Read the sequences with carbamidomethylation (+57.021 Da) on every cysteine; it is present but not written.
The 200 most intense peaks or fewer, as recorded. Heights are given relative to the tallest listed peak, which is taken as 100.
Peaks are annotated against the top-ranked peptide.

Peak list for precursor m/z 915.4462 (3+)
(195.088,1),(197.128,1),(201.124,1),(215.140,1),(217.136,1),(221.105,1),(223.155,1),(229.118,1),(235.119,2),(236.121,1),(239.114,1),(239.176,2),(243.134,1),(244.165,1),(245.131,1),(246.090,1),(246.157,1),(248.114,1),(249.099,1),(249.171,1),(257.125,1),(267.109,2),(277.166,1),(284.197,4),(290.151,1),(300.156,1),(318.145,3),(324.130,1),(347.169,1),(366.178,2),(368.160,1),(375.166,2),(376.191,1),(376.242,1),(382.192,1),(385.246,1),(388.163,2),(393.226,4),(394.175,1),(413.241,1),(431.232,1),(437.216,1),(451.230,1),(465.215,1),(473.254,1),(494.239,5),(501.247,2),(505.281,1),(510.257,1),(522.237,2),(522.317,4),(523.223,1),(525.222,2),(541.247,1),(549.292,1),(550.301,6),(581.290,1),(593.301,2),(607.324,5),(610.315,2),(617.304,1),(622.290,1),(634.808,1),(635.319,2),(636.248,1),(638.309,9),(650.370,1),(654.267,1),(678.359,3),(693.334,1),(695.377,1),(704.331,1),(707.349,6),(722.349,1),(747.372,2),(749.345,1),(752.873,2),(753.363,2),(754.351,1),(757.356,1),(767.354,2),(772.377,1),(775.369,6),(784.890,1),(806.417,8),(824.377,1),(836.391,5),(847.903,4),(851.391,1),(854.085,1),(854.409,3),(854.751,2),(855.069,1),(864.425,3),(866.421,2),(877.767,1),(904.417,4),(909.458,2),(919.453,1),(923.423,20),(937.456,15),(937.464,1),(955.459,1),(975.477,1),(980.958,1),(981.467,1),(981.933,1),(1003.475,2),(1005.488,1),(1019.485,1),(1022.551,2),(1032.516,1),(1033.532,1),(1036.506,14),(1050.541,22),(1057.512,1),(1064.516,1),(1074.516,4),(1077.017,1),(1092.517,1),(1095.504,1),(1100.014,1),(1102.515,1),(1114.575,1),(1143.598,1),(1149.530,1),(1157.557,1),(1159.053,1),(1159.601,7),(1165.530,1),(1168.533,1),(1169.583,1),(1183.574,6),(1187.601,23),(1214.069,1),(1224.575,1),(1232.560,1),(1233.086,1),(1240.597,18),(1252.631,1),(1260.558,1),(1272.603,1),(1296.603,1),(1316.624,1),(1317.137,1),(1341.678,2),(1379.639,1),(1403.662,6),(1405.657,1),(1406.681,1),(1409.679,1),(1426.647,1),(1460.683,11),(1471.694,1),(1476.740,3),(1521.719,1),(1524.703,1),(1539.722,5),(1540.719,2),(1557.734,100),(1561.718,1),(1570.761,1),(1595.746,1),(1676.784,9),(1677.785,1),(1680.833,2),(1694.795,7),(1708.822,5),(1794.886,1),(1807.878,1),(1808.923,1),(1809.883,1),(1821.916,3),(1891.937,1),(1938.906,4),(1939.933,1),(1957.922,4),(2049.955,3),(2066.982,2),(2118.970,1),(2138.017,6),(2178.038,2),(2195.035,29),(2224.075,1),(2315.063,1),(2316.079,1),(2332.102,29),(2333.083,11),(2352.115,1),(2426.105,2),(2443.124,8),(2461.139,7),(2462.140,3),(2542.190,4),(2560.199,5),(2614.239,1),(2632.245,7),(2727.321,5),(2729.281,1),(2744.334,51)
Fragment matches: 246.157 -> y2; 393.226 -> y3; 593.301 -> y5; 707.349 -> y6; 836.391 -> y7; 923.423 -> y8; 1036.506 -> y9; 1183.574 -> y10; 1240.597 -> y11; 1403.662 -> y12; 1460.683 -> y13; 1557.734 -> y14; 1694.795 -> y15; 847.903 -> y15 2+; 1807.878 -> y16; 1938.906 -> y17; 2066.982 -> y18; 2138.017 -> y19; 2195.035 -> y20; 2332.102 -> y21; 2461.139 -> y22; 2560.199 -> y23; 284.197 -> b3; 413.241 -> b4; 550.301 -> b5; 607.324 -> b6; 678.359 -> b7; 806.417 -> b8; 937.456 -> b9; 1050.541 -> b10; 1187.601 -> b11; 1341.678 -> b13; 752.873 -> b14 2+; 1708.822 -> b16; 1821.916 -> b17; 2352.115 -> b22; 693.334 -> y12-H2O 2+; 1539.722 -> y14-H2O; 1676.784 -> y15-H2O; 2049.955 -> y18-NH3; 2315.063 -> y21-NH3; 1157.557 -> y21-H2O 2+; 2443.124 -> y22-H2O; 2542.190 -> y23-H2O; 2614.239 -> y24-NH3; 919.453 -> b9-H2O; 1169.583 -> b11-H2O; 772.377 -> b15-H2O 2+; 385.246 -> a4; 909.458 -> a9; 1022.551 -> a10; 1159.601 -> a11; 1680.833 -> a16; 2744.334 -> parent; 195.088 -> internal HG; 201.124 -> internal LS; 217.136 -> internal MI-CO; 229.118 -> internal VE; 235.119 -> internal HP; 239.114 -> internal EH-CO; 245.131 -> internal MI; 249.099 -> internal EH-H2O; 257.125 -> internal GAQ; 267.109 -> internal EH; 300.156 -> internal AVE; 318.145 -> internal PGY; 324.130 -> internal EHG; 366.178 -> internal VEH; 368.160 -> internal YGF; 375.166 -> internal PGYG; 382.192 -> internal MIH; 388.163 -> internal GAQM; 437.216 -> internal AVEH; 522.237 -> internal PGYGF; 635.319 -> internal PGYGFL; 236.121 -> internal HP M+1; 1540.719 -> y14-H2O M+1; 1677.785 -> y15-H2O M+1; 2316.079 -> y21-NH3 M+1; 2462.140 -> y22 M+1
Sequence: IAVEHGAQMIHPGYGFLSENAEFAR
How sure: secure
Formula: C123H182N34O36S; Monoisotopic mass: 2743.3177 Da; Error: -0.3 ppm; Intensity explained: 77%; Bonds covered: 21 of 24; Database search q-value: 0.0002; Taxon: Sordaria macrospora; Measured neutral mass: 2743.317 Da; Order not shown by the fragments: I1-A2, A21-E22, A24-R25

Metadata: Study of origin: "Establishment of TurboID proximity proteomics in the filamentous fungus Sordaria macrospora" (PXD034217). The sample material stems from Sordaria macrospora. Sample conditions: material: mycelium; medium: Sordaria Westergaard's medium with 50 nM biotin and 40 mg/L arginine; time: 4 days growth; treatment: biotin boost 10 µM, 30 min; extract: biotin affinity purification (Strep-Tactin). Digest: trypsin. Acquired on Q Exactive HF. Processing: isotope clusters collapsed and converted to charge 1; other peaks left as measured.